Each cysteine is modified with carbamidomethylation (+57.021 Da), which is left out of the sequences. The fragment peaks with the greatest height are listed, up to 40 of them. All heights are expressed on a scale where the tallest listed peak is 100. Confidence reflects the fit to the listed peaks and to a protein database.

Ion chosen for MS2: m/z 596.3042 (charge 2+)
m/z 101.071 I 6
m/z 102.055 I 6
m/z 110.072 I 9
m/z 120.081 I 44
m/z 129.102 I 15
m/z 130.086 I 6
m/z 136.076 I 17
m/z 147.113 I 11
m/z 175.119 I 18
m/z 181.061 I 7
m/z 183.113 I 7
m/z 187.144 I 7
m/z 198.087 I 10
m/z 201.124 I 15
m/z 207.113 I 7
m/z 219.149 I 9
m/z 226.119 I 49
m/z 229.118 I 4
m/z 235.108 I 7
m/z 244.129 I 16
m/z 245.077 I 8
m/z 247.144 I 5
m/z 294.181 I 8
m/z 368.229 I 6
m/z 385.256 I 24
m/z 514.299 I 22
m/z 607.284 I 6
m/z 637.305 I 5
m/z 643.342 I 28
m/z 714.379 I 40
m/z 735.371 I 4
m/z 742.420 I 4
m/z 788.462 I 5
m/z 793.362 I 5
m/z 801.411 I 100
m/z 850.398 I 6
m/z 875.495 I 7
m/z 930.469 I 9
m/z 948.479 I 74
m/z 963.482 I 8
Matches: {"GSVFSAEEPLR": 0.99}
Mods: none
Theoretical neutral mass: 1190.5932 Da
Error: +0.6 ppm
Bond coverage: 7 of 10
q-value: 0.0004
Order taken from the database: G1-V3, P9-L10
Peak annotations: 801.41: y7; 948.48: y8; 226.12: b3-H2O; 120.08: Imm-F; 714.38: y6; 643.34: y5; 385.26: y3; 514.30: y4; 175.12: y1; 244.13: b3; 930.47: y8-H2O; 219.15: VF-CO internal; 207.11: FS-CO internal; 235.11: FS internal; 368.23: y3-NH3; 102.06: Imm-E; 247.14: VF internal

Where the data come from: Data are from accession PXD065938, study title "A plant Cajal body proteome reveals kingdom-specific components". Biological source: Nicotiana benthamiana. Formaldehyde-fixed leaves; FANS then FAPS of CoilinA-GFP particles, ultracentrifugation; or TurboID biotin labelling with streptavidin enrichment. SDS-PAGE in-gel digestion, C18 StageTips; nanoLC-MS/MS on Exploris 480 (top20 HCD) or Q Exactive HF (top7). Sample details: material: leaf; extract: streptavidin-enriched biotinylated proteins; treatment: biotin labelling; method: Q Exactive HF, top7; pooled peak list. Peptides were generated by digestion with trypsin. Processing: isotope clusters collapsed and converted to charge 1; other peaks left as measured.